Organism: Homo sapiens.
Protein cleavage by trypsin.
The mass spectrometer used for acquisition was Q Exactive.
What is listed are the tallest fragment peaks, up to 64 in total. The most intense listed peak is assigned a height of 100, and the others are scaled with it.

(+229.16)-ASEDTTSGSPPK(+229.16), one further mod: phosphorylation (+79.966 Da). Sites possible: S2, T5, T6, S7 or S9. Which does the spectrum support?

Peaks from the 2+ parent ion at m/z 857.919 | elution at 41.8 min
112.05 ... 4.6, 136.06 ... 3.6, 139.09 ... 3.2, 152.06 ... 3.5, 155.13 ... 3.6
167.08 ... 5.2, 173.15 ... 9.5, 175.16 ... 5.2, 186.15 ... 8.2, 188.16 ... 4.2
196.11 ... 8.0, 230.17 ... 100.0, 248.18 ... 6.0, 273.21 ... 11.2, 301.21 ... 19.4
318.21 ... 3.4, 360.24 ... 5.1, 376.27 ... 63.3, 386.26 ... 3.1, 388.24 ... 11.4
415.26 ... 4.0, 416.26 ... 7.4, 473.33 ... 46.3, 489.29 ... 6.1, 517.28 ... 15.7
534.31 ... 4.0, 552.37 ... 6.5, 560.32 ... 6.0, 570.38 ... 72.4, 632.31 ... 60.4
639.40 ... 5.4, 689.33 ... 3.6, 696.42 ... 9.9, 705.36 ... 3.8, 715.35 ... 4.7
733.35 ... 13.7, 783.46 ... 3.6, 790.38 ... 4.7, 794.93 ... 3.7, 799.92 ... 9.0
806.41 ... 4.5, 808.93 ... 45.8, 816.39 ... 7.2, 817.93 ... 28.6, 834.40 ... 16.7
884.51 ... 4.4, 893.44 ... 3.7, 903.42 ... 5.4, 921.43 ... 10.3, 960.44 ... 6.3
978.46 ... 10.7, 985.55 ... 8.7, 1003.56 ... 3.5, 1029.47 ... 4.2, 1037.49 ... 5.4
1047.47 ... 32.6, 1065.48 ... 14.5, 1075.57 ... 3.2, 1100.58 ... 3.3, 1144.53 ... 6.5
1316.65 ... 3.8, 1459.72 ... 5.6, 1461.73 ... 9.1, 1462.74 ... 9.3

The answer is S9, corresponding to (+229.16)-ASEDTTSGS(+79.97)PPK(+229.16). b7 at 921.43 and b8 at 978.46 can be explained by S9 but not by S7. The observation of b6 at 834.40, b7 at 921.43 and b8 at 978.46 is consistent with S9 and inconsistent with T6. The ions b5 at 733.35, b6 at 834.40 and b8 at 978.46 fit S9 and not T5.

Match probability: 99%
Peaks accounted for: 230.17 cleaved tag; 273.21 a1; 301.21 b1; 360.24 a2; 376.27 y1; 388.24 b2; 473.33 y2; 489.29 a3; 517.28 b3; 552.37 y3-H2O; 570.38 y3; 632.31 b4; 639.40 y4-H3PO4; 696.42 y5-H3PO4; 705.36 a5; 715.35 b5-H2O; 733.35 b5; 783.46 y6-H3PO4; 806.41 a6; 808.93 precursor-H3PO4²⁺; 816.39 b6-H2O; 834.40 b6; 884.51 y7-H3PO4; 893.44 a7; 903.42 b7-H2O; 921.43 b7; 960.44 b8-H2O; 978.46 b8; 985.55 y8-H3PO4; 1047.47 b9-H3PO4; 1100.58 y9-H3PO4; 1144.53 b10-H3PO4; 1316.65 y11-H3PO4